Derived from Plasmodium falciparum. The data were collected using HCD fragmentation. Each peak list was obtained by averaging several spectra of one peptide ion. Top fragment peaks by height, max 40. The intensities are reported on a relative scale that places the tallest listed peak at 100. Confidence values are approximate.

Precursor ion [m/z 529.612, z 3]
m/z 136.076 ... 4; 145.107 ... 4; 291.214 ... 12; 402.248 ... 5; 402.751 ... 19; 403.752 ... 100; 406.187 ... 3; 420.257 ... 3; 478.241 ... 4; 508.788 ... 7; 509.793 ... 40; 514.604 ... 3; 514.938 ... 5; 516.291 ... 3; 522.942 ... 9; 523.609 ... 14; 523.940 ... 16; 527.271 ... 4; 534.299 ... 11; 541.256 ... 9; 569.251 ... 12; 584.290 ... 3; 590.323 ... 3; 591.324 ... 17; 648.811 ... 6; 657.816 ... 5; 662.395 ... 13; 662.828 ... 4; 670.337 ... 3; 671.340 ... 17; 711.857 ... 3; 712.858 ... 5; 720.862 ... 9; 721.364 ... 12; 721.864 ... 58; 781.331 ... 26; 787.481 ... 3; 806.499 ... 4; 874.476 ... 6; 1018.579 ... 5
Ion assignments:
| m/z | ion |
|---|---|
| 291.21 | y1 |
| 420.26 | y2 |
| 534.30 | y3 |
| 806.50 | y4 |
| 403.75 | y4++ |
| 1018.58 | y6 |
| 509.79 | y6++ |
| 591.32 | y7++ |
| 671.34 | y8++ |
| 406.19 | b2 |
| 569.25 | b3 |
| 781.33 | b5 |
| 527.27 | b6++ |
| 584.29 | b7++ |
| 648.81 | b8++ |
| 402.25 | y2-H2O |
| 516.29 | y3-H2O |
| 662.83 | y8-NH3++ |
| 541.26 | a3 |
| 523.61 | precursor-H2O+++ |
| 523.94 | precursor-NH3+++ |
| 136.08 | immonium Y |
| 145.11 | tag ion |
Putative peptide: [+144.1021]-TC[+57.0215]YPDK[+144.1021]NEK[+144.1021] 0.99
Modified residues: an iTRAQ 4-plex tag on the N-terminus, carbamidomethylation on C2, an iTRAQ 4-plex tag on K6 and an iTRAQ 4-plex tag on K9; Molecular formula: C60[13C]9H111N16[15N]3O21S; Theoretical neutral mass: 1585.8136 Da; Matched intensity: 66%; Cleavages seen: 7 of 8